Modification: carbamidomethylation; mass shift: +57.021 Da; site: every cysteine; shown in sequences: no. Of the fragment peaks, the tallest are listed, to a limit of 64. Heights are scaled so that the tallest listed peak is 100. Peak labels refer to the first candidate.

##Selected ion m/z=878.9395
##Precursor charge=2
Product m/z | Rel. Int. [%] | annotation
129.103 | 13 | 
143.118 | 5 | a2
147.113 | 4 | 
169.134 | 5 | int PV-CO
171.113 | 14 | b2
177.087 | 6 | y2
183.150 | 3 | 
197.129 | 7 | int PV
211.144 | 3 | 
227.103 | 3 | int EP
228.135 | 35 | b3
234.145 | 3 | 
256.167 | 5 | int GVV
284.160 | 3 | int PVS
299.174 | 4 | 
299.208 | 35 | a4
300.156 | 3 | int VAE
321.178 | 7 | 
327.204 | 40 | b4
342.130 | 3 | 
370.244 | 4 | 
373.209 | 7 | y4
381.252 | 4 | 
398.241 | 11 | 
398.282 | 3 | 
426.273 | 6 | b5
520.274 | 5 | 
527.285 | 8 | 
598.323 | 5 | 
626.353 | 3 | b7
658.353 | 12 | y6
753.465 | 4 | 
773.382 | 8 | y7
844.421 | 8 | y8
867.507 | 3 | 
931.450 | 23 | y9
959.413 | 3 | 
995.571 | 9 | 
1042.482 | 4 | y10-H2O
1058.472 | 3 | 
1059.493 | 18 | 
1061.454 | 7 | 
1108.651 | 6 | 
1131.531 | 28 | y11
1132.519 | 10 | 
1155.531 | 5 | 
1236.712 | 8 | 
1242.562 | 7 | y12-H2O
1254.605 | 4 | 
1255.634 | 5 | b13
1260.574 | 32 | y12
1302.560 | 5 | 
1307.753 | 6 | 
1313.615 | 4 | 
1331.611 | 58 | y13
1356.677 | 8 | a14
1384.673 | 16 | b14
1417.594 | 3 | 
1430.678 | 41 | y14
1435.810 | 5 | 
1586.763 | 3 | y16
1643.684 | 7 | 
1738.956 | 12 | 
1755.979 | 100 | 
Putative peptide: VAGVVAEAESADREPVSA (0.99)
Formula: C73H121N21O29
Monoisotopic mass: 1755.8639 Da
Precursor mass error: +0.3 ppm
Matched intensity: 59%
Backbone bonds with an ion: 13 of 17
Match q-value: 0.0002
Stretches of unproven order: V1-A2, A8-E9, P15-V16, S17-A18

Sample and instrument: The biological source of the sample is Streptomyces rimosus subsp. rimosus. Recorded for this sample: material: cells. Enzymatic digestion was performed using trypsin. Data were collected on Q Exactive HF. Fragments with a clear isotope pattern were recalculated as singly charged ions.